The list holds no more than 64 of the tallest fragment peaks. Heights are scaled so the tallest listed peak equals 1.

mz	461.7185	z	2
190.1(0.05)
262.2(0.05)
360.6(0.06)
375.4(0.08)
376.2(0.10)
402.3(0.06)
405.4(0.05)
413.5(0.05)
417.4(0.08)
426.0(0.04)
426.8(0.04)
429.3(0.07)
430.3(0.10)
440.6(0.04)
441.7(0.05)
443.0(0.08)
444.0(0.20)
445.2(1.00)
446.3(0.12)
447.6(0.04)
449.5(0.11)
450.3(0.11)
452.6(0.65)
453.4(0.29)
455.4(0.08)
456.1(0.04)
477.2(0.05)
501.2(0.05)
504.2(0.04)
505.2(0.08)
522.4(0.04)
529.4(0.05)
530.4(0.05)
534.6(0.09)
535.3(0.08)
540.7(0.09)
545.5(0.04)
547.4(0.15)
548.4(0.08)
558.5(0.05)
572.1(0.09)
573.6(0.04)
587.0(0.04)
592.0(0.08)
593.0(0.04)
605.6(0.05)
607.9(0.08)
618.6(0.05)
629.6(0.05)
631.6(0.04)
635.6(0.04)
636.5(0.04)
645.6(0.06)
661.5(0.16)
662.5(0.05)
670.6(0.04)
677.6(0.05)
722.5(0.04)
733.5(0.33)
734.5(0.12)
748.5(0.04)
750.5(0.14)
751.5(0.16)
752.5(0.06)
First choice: (+42.01)-M(+15.99)DATALSR, 99%
Formula: C36H63N11O15S
Theoretical neutral mass: 921.4226 Da
Cleavages seen: 6 of 7
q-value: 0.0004
Fragment ions:
- b_1, 190.1
- y_2, 262.2
- y_3, 375.4
- b_3, 376.2
- y_4, 446.3
- parent-H2O++, 452.6
- b_4, 477.2
- y_5-H2O, 529.4
- y_5, 547.4
- b_6, 661.5
- b_6 iso1, 662.5
- y_7, 733.5
- y_7 iso1, 734.5
- b_7, 748.5

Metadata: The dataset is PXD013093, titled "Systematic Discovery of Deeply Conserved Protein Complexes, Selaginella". Source species: Selaginella moellendorffii. Conditions of this sample: run type: fraction series; material: green tissue; extract: native protein extract, size exclusion chromatography; fraction: SEC fraction 06. Protease used: trypsin. Spectrometer: Orbitrap Fusion Lumos. Expect fragment mass errors of up to 0.5 m/z.